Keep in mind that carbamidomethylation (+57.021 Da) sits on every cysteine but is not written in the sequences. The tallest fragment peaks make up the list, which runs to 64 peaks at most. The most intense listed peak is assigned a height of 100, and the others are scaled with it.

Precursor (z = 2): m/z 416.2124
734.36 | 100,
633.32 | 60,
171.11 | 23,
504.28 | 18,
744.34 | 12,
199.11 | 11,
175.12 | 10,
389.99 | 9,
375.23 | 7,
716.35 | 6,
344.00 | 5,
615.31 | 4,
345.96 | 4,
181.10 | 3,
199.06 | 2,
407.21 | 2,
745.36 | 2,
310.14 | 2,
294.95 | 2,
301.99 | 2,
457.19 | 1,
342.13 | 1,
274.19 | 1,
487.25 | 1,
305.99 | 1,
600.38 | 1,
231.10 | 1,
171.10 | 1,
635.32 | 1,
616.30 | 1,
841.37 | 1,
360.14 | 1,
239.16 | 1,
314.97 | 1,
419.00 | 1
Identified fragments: {"y1 +R": 175.12, "y2 +V": 274.19, "y3 +T": 375.23, "y4 +E": 504.28, "y5 +E": 633.32, "y6 +T": 734.36, "b2 +PT": 199.11, "b4 +EE": 457.19, "y4-NH3": 487.25, "y5-H2O": 615.31, "y6-H2O": 716.35, "b2-H2O": 181.10, "b3-H2O": 310.14, "a2": 171.11, "prec-H2O++": 407.21, "internal TE": 231.10}
Ranking:
1) PTEETVR | confident
Modifications: none
Chemical formula: C34H58N10O14
Precursor mass error: -3.8 ppm
Matched intensity: 83%
From protein: Transcription factor E2F6 (E2F6, O75461)
Precursor neutral mass: 830.410 Da

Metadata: organism=Homo sapiens. Tandem mass spectra were obtained by HCD.